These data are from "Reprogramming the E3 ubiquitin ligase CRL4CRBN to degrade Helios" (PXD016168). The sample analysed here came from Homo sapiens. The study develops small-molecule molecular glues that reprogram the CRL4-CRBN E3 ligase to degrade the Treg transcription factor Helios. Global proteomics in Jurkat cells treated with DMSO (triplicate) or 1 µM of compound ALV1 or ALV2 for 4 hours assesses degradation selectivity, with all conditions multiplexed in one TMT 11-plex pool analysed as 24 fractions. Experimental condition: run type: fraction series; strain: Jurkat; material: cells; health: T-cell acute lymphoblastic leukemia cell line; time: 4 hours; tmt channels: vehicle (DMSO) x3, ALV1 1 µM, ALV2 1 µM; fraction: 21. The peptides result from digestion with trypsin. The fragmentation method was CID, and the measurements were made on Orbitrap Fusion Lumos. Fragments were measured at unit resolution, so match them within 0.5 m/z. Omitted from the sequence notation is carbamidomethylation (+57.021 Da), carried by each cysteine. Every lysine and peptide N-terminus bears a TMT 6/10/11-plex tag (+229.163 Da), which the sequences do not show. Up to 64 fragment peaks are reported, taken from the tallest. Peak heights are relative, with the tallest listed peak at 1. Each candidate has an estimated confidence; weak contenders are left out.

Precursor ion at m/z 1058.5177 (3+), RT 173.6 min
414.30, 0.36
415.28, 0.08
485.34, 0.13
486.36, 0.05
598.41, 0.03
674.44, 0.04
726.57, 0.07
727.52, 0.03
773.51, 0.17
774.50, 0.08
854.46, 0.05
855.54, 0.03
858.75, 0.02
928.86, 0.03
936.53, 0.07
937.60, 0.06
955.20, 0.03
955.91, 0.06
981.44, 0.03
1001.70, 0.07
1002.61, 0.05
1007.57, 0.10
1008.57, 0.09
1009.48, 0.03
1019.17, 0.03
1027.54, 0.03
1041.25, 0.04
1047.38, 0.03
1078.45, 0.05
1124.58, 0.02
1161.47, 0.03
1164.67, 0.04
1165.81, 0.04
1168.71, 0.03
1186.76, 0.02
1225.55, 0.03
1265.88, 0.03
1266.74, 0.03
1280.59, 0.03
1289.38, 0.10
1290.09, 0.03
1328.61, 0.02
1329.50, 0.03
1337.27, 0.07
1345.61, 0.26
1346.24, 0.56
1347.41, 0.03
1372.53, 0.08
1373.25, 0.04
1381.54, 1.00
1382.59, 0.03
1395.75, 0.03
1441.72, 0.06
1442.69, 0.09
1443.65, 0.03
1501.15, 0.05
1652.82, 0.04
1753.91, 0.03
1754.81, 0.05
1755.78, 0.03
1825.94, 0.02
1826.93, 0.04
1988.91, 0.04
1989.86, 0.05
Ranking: {"NASTAVYACCNPIQETYFQQLAPAAR": "99%"}
PTMs: only the fixed ones; Monoisotopic mass: 3172.5273 Da; Intensity explained: 34%; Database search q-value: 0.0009; Species: Homo sapiens; Residues whose order the peaks leave open: N1-A5, C9-N11, P12-E15, P23-R26
Annotated peaks:
414.30, 0.36 (y4)
415.28, 0.08 (unassigned)
485.34, 0.13 (y5)
486.36, 0.05 (y5 13C)
598.41, 0.03 (y6)
674.44, 0.04 (b5)
726.57, 0.07 (y7)
727.52, 0.03 (y7 13C)
773.51, 0.17 (b6)
774.50, 0.08 (b6 13C)
854.46, 0.05 (y8)
855.54, 0.03 (y8 13C)
858.75, 0.02 (unassigned)
928.86, 0.03 (unassigned)
936.53, 0.07 (b7)
937.60, 0.06 (unassigned)
955.20, 0.03 (b15^2)
955.91, 0.06 (unassigned)
981.44, 0.03 (unassigned)
1001.70, 0.07 (y9)
1002.61, 0.05 (y9 13C)
1007.57, 0.10 (b8)
1008.57, 0.09 (unassigned)
1009.48, 0.03 (unassigned)
1019.17, 0.03 (unassigned)
1027.54, 0.03 (unassigned)
1041.25, 0.04 (unassigned)
1047.38, 0.03 (unassigned)
1078.45, 0.05 (unassigned)
1124.58, 0.02 (unassigned)
1161.47, 0.03 (unassigned)
1164.67, 0.04 (y10)
1165.81, 0.04 (y10 13C)
1168.71, 0.03 (unassigned)
1186.76, 0.02 (unassigned)
1225.55, 0.03 (unassigned)
1265.88, 0.03 (unassigned)
1266.74, 0.03 (unassigned)
1280.59, 0.03 (unassigned)
1289.38, 0.10 (unassigned)
1290.09, 0.03 (unassigned)
1328.61, 0.02 (unassigned)
1329.50, 0.03 (unassigned)
1337.27, 0.07 (unassigned)
1345.61, 0.26 (b21^2)
1346.24, 0.56 (unassigned)
1347.41, 0.03 (unassigned)
1372.53, 0.08 (unassigned)
1373.25, 0.04 (unassigned)
1381.54, 1.00 (unassigned)
1382.59, 0.03 (unassigned)
1395.75, 0.03 (unassigned)
1441.72, 0.06 (b11)
1442.69, 0.09 (unassigned)
1443.65, 0.03 (unassigned)
1501.15, 0.05 (unassigned)
1652.82, 0.04 (unassigned)
1753.91, 0.03 (unassigned)
1754.81, 0.05 (unassigned)
1755.78, 0.03 (unassigned)
1825.94, 0.02 (unassigned)
1826.93, 0.04 (unassigned)
1988.91, 0.04 (unassigned)
1989.86, 0.05 (unassigned)